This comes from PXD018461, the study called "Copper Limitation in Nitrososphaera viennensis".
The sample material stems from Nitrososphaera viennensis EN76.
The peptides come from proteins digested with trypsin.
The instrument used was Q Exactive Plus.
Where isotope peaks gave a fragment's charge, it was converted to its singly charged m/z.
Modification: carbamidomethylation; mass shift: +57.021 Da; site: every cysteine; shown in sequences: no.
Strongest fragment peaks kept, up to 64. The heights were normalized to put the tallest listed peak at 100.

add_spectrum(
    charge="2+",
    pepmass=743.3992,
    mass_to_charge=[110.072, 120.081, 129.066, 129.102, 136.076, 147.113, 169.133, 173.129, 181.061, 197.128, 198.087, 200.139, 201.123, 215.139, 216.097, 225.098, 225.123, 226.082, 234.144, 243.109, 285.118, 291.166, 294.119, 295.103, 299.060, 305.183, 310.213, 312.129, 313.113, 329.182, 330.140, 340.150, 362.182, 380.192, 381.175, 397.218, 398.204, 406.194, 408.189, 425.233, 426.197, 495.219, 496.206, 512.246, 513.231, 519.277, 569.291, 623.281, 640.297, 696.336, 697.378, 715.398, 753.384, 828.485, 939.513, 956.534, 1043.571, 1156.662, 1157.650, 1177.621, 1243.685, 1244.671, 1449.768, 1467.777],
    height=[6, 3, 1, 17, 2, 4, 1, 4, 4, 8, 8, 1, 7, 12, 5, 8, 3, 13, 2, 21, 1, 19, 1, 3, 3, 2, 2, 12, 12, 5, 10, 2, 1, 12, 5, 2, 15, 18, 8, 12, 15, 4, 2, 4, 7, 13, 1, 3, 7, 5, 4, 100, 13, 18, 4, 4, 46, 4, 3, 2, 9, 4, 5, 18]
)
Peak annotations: y7 = 715.398; y10 = 1043.571; b2 = 243.109; y3 = 291.166; y4 = 406.194; y8 = 828.485; y1-18 = 129.102; b4-17 = 426.197; b7-18 = 753.384; y5 = 519.277; b2-17 = 226.082; b3-18 = 312.129; b3-17 = 313.113; b3 = 330.140; y12 = 1243.685; int SQ-18 = 198.087; b2-18 = 225.098; int PV = 197.128; b5-17 = 513.231; b6-18 = 640.297; int SI = 201.123; int SQ = 216.097; int ISQ = 329.182; y7-18 = 697.378; y9 = 956.534; y11 = 1156.662; y1 = 147.113; int SI-28 = 173.129; y9-17 = 939.513; b5-18 = 512.246; y2 = 234.144; b11-18 = 1177.621; int IPV = 310.213; int PVLDGS = 569.291; int PV-28 = 169.133
Interpretation: QNSISQIPVLDGSK, probability 99%
Formula: C63H108N18O23
Calculated monoisotopic mass: 1484.7835 Da
Matched intensity: 75%
Bonds covered: 11 of 13
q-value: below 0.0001
Neutral mass: 1484.784 Da